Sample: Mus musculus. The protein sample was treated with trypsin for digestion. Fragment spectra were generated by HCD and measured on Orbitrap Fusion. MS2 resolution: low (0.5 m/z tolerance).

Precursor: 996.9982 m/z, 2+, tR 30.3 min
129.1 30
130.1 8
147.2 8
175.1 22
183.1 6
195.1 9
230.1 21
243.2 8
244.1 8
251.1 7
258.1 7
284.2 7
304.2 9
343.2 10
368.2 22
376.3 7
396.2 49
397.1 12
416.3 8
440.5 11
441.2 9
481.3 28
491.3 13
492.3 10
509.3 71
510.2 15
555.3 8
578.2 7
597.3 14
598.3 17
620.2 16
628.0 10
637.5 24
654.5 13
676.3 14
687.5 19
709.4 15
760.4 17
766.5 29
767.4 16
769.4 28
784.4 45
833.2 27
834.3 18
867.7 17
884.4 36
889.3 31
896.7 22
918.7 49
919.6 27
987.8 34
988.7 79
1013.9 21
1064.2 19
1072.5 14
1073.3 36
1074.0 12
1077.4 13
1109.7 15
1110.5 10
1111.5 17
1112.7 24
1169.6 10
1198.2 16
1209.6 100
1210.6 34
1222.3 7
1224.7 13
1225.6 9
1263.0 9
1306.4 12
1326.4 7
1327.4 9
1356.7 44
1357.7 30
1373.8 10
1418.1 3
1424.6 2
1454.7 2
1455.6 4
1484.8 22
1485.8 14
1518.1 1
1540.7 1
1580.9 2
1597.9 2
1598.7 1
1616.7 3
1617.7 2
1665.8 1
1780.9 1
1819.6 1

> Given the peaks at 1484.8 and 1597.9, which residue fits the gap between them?
The two peaks differ by 113.1; this matches leucine or isoleucine (L/I), residue mass 113.1.

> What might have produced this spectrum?
SNGHIKFPLDDLTNHER (very high, 99%)

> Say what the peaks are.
[(1209.6, "y10+"), (509.3, "b5+"), (396.2, "b4+"), (784.4, "b7+"), (1356.7, "y11+"), (884.4, "y7+"), (987.8, "precursor-H2O++"), (1210.6, "y10+ isotope"), (1357.7, "y11+ isotope"), (766.5, "b7-H2O+"), (481.3, "a5+"), (769.4, "y6+"), (637.5, "b6+"), (1112.7, "y9+"), (896.7, "y15++"), (368.2, "a4+"), (1484.8, "y12+"), (175.1, "y1+"), (1109.7, "b10+"), (510.2, "b5+ isotope"), (1485.8, "y12+ isotope"), (491.3, "b5-H2O+ or y8-H2O++"), (1224.7, "b11+"), (397.1, "b4+ isotope"), (1225.6, "b11+ isotope"), (441.2, "y3+"), (304.2, "y2+"), (555.3, "y4+"), (1597.9, "y13+"), (1580.9, "y13-NH3+")]